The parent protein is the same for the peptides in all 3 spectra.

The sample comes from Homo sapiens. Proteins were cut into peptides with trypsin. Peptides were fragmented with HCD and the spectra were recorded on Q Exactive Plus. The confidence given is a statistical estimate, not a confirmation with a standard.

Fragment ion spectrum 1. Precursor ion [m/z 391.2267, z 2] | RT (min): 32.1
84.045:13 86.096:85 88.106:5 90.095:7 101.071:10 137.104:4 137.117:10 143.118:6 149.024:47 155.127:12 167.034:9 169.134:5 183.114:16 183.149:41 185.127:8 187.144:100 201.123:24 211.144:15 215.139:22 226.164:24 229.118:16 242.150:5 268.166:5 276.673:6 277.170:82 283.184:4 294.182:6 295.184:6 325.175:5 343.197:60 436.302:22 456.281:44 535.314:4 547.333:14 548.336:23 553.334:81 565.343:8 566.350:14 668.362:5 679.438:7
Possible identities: {"LDPITGR[+10.0083]": "99%"}
Peak annotations:
86.096: immonium L/I
183.149: internal PI-28
185.127: y1
187.144: internal IT-28
201.123: a2
211.144: internal PI
215.139: internal IT
229.118: b2
242.150: y2
268.166: y5-18(2+)
277.170: y5(2+)
343.197: y3
456.281: y4
553.334: y5
668.362: y6

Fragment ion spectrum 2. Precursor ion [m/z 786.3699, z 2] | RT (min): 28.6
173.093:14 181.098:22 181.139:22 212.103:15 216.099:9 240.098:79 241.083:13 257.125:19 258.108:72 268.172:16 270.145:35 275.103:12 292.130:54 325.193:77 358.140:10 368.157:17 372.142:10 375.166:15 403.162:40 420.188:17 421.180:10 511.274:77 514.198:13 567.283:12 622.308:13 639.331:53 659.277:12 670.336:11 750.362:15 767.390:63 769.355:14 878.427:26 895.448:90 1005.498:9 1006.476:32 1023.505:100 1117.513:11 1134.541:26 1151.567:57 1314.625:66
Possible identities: {"EQYQQQQQWGSR[+6.0201]": "99%"}
Peak annotations:
181.139: y1
240.098: b2-18
241.083: b2-17
257.125: internal QQ
258.108: b2
268.172: y2
292.130: internal QY
325.193: y3
403.162: b3-18
420.188: internal QYQ
511.274: y4
567.283: y9-18(2+)
622.308: y5-17
639.331: y5
659.277: b5-18
750.362: y6-17
767.390: y6
878.427: y7-17
895.448: y7
1005.498: y8-18
1006.476: y8-17
1023.505: y8
1134.541: y9-17
1151.567: y9
1314.625: y10

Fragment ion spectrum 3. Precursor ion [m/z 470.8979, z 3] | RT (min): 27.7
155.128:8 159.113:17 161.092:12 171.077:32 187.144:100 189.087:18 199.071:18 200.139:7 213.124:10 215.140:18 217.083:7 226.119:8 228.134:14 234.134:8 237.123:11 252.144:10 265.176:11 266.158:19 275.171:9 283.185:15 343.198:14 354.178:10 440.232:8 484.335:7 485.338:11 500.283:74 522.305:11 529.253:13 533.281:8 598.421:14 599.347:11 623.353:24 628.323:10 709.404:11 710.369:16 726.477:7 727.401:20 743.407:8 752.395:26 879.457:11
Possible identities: {"ESESVDK[+8.0142]VMDQK[+8.0142]": "99%"}
Peak annotations:
155.128: y1
189.087: a2
199.071: b2-18
217.083: b2
265.176: y2-18
266.158: y2-17
283.185: y2
440.232: y7(2+)
529.253: y4
533.281: y9(2+)
628.323: y5
879.457: y7

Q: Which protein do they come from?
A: Heterogeneous nuclear ribonucleoprotein D0 (HNRNPD, Q14103).

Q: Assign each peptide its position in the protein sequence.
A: LDPITGR (130-136), ESESVDKVMDQK (147-158), EQYQQQQQWGSR (261-272).

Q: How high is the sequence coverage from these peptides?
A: Of the 355 residues in the protein, the peptides cover 31, or 9%.